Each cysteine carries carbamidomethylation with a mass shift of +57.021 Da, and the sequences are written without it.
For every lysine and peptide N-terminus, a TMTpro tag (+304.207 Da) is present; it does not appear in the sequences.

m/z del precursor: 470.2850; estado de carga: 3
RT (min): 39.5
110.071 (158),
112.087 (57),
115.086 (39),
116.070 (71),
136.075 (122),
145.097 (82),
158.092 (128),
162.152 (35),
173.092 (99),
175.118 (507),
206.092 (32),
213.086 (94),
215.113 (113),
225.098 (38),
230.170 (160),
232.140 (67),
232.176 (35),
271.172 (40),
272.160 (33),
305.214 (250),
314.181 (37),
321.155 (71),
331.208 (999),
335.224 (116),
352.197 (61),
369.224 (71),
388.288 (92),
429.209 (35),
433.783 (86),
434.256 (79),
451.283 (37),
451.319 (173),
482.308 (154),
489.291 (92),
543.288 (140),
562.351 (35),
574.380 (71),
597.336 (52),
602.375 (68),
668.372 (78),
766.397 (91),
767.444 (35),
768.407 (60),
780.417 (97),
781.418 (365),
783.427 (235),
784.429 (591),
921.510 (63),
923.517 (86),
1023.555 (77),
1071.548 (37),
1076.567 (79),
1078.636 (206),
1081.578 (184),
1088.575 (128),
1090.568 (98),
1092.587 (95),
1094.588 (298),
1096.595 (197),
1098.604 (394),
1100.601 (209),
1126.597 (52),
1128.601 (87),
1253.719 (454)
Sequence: EKPDVGR
Confidence in the match: 99%
Alternative assignments: none found
Formula: C49[13C]14H107N13[15N]4O18
Theoretical neutral mass: 1407.8331 Da
Precursor error: +0.0 ppm
Matched intensity: 32%
Bond coverage: 6 of 6
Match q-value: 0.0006
Protein's organism: Mus musculus
Observed mass: 1407.833 Da
Order not fixed by the main ion series: none
What each peak is:
175.118  y1 +R
232.140  y2 +G
331.208  y3 +V
543.288  y5 +PD
434.256  b1 +E
433.783  b2++ +K
482.308  b3++ +P
1078.636  b4 +D
158.092  y1-NH3
215.113  y2-NH3
314.181  y3-NH3
429.209  y4-NH3
112.087  Imm-R-NH3
305.214  cleaved tag

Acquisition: Sample origin: Mus musculus. Conditions of this sample: material: chondrocytes; extract: total protein (unenriched); fraction: 03. The proteins underwent trypsin digestion. Instrument for these spectra: Orbitrap Fusion Lumos.